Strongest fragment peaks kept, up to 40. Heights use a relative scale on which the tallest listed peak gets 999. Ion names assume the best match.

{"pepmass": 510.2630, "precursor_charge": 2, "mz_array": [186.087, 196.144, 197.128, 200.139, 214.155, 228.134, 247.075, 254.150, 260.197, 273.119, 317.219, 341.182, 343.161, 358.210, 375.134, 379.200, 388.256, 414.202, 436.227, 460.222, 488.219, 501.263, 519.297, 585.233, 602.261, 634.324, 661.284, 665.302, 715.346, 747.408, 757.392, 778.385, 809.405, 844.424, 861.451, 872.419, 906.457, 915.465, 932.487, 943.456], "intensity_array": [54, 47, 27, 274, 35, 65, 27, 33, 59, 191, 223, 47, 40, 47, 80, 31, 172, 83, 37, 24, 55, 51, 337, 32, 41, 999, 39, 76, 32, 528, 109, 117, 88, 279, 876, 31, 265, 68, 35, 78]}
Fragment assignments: 186.087: internal AN | 200.139: internal NI-CO | 228.134: internal NI | 247.075: internal DM | 260.197: y2 | 273.119: b3 | 317.219: y3 | 343.161: internal NID | 375.134: internal DMAG | 388.256: y4 | 414.202: internal ANID | 501.263: parent-H2O^2+ | 519.297: y5 | 634.324: y6 | 747.408: y7 | 844.424: y8-NH3 | 861.451: y8 | 915.465: y9-NH3 | 932.487: y9
What it could be:
1. SANIDMAGLK - very strong
Modified residues: none | Chemical formula: C42H74N12O15S | Precursor mass error: -0.3 ppm | Matched intensity: 77% | Bonds covered: 8 of 9 | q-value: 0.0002 | Protein match: Nucleoporin NUP159 (NUP159, P40477) | Protein positions: 831-840 | Precursor neutral mass: 1018.511 Da | Residues the ladder does not order: L9-K10

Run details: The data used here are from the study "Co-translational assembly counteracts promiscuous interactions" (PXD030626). Sampled organism(s): Saccharomyces cerevisiae. The sample: material: affinity pull-down eluate. Digestion: trypsin. The instrument was Orbitrap Fusion Lumos. Fragment m/z values are singly charged equivalents where a charge could be assigned, and as recorded otherwise.